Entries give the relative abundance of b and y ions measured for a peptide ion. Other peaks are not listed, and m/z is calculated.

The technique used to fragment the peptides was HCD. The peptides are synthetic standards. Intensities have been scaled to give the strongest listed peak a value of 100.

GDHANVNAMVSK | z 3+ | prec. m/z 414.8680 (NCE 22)
147.113	15	y1
167.110	4	y3^2
232.631	7	y4^2
234.145	44	y2
248.101	3	b5^2
268.149	6	y5^2
297.635	10	b6^2
310.115	3	b3
325.171	5	y6^2
333.213	100	y3
354.657	17	b7^2
374.705	4	y7^2
381.152	6	b4
390.175	12	b8^2
464.254	59	y4
495.195	49	b5
535.291	82	y5
594.263	38	b6
649.334	47	y6
708.306	14	b7
779.343	17	b8
910.384	3	b9

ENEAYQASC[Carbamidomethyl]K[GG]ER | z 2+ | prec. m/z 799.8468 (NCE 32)
175.119	9	y1
244.093	20	b2
304.162	12	y2
373.135	24	b3
444.173	20	b4
706.330	25	y4
793.362	74	y5
864.399	100	y6
992.458	95	y7
1155.521	83	y8
1226.558	47	y9

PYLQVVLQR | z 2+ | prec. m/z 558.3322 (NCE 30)
175.119	8	y1
261.123	77	b2
303.178	4	y2
374.207	21	b3
416.262	16	y3
428.274	4	y7^2
502.266	19	b4
515.330	36	y4
601.334	8	b5
614.398	47	y5
700.403	5	b6
742.457	68	y6
813.487	2	b7
855.541	100	y7
1018.604	41	y8

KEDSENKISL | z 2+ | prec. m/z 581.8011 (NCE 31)
132.102	14	y1
219.134	100	y2
258.145	8	b2
332.218	6	y3
373.172	20	b3
416.196	6	b7^2
460.204	7	b4
460.313	8	y4
472.738	51	b8^2
516.254	38	b9^2
574.356	6	y5
589.246	22	b5
703.289	35	b6
790.430	10	y7
831.384	99	b7
905.457	23	y8
944.468	37	b8
1034.500	18	y9

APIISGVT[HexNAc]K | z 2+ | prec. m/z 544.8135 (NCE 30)
147.113	4	y1
169.097	98	b2
282.181	81	b3
395.265	39	b4
482.297	18	b5
539.319	25	b6
607.330	5	y4
638.387	100	b7
694.362	21	y5
807.446	19	y6
920.530	16	y7

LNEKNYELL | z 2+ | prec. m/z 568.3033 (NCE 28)
132.102	33	y1
228.134	18	b2
245.186	39	y2
357.177	4	b3
446.214	23	b7^2
485.272	3	b4
502.756	5	b8^2
599.315	6	b5
762.378	15	b6
779.430	8	y6
891.421	100	b7
908.472	15	y7
1004.505	28	b8
1022.515	14	y8

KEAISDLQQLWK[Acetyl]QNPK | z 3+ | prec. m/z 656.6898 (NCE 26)
147.113	3	y1
244.166	17	y2
258.145	1	b2
328.690	5	y5^2
329.182	2	b3
358.208	14	y3
379.208	7	b7^2
421.730	25	y6^2
442.266	13	b4
443.237	14	b8^2
478.272	8	y7^2
486.267	25	y4
507.267	20	b9^2
529.298	3	b5
542.301	4	y8^2
563.809	6	b10^2
606.330	2	y9^2
644.325	35	b6
656.373	63	y5
656.848	12	b11^2
741.901	5	b12^2
757.409	25	b7
842.452	100	y6
862.952	2	b14^2
885.468	25	b8
955.536	36	y7
1013.526	34	b9
1083.595	22	y8
1126.610	18	b10
1312.690	4	b11

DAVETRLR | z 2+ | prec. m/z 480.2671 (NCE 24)
175.119	10	y1
187.071	9	b2
273.180	22	y4^2
286.140	5	b3
288.203	2	y2
337.701	2	y5^2
387.235	7	y6^2
422.754	100	y7^2
545.352	4	y4
672.331	4	b6
674.394	5	y5
785.415	9	b7

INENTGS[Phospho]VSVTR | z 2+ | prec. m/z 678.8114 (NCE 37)
175.119	100	y1
228.134	51	b2
276.167	25	y2
357.177	16	b3
375.235	14	y3
462.267	71	y4
561.336	15	y5